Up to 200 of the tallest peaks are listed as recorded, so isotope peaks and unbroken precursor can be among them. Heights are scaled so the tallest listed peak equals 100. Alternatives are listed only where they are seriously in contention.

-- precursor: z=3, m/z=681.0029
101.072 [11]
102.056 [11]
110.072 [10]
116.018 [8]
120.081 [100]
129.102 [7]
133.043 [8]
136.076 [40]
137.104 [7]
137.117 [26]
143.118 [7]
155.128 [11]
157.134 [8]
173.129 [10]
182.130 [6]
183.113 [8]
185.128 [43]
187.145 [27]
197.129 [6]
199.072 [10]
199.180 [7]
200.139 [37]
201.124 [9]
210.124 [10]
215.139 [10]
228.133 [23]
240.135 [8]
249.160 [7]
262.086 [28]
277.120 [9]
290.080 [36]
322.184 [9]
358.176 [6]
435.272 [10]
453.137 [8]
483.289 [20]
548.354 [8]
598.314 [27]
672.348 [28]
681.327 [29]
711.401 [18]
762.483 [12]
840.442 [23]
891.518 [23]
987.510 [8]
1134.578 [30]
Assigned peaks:
185.128 → y(1) +R[Label:13C(6)15N(4)]
322.184 → y(2) +H
435.272 → y(3) +I
548.354 → y(4) +L
762.483 → y(6) +TL
891.518 → y(7) +E
290.080 → b(2) +C[Carbamidomethyl]E
453.137 → b(3) +Y
133.043 → a(1)
262.086 → a(2)
240.135 → internal-PAA
102.056 → imm E
110.072 → imm H
136.076 → imm Y
Putative IDs:
  C[Carbamidomethyl]EYPAAC[Carbamidomethyl]NALETLLIHR[Label:13C(6)15N(4)] | 0.99
Modifications: carbamidomethylation on C1, carbamidomethylation on C7 and a heavy SILAC label on R17
Elemental formula: C81[13C]6H139N21[15N]4O27S2
Calculated mass: 2039.9796 Da
Intensity explained: 31%
Precursor neutral mass: 2039.987 Da
Stretches of unproven order: C1-E2, P4-L10, T12-L13

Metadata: Sample details: organism: Homo sapiens; hepatitis C virus; strain: Huh7.5; material: cell lysate streptavidin pull-down; extract: biotinylated proteins, streptavidin enrichment, in-gel trypsin digest. The peptides come from proteins digested with trypsin. Data were collected with HCD fragmentation on Q Exactive.